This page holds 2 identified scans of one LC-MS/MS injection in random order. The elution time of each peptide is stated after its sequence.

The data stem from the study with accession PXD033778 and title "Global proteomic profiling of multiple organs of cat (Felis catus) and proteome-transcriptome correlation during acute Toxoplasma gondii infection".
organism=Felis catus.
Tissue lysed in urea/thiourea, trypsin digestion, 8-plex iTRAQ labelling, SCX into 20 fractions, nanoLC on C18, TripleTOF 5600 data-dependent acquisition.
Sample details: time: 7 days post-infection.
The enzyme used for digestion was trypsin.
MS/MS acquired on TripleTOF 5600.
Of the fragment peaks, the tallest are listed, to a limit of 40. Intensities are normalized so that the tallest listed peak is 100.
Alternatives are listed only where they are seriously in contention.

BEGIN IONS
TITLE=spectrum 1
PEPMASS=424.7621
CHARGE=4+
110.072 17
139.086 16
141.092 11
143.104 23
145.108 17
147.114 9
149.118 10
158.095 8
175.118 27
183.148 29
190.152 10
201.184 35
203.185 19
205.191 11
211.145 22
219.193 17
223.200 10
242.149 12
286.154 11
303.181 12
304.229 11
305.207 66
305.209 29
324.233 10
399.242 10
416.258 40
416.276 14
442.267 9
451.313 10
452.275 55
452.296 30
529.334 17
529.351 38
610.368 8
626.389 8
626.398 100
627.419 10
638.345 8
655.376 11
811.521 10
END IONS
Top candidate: [+304.2054]-FEGK[+304.2054]PLLQR [secure]
Ion assignments: 175.12 (y1) | 303.18 (y2) | 416.26 (y3) | 529.35 (y4) | 626.40 (y5) | 452.28 (b1) | 638.35 (b3) | 158.10 (y1-NH3) | 286.15 (y2-NH3) | 399.24 (y3-NH3)
Elution time: 29.3 minutes

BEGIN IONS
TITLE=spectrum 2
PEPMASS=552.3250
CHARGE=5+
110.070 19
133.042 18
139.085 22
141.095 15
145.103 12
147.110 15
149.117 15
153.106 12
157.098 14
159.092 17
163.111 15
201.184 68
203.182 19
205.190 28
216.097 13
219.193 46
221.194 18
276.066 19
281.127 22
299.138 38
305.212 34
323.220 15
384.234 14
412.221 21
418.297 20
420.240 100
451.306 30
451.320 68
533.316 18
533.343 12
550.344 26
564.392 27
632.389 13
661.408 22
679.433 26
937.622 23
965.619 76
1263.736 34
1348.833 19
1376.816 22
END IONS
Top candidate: [+304.2054]-DLK[+304.2054]PSNLLINTTC[+57.0215]DLK[+304.2054] [secure]
Ion assignments: 451.32 (y1) | 564.39 (y2) | 679.43 (y3) | 420.24 (b1) | 533.32 (b2) | 965.62 (b3) | 1263.74 (b6) | 632.39 (b6(2+)) | 1376.82 (b7) | 661.41 (y3-H2O) | 937.62 (a3) | 1348.83 (a7) | 216.10 (int(NT)) | 276.07 (int(C[+57.0215]D)) | 133.04 (immonium C(cam)) | 305.21 (cleaved tag)
Elution time: 38.1 minutes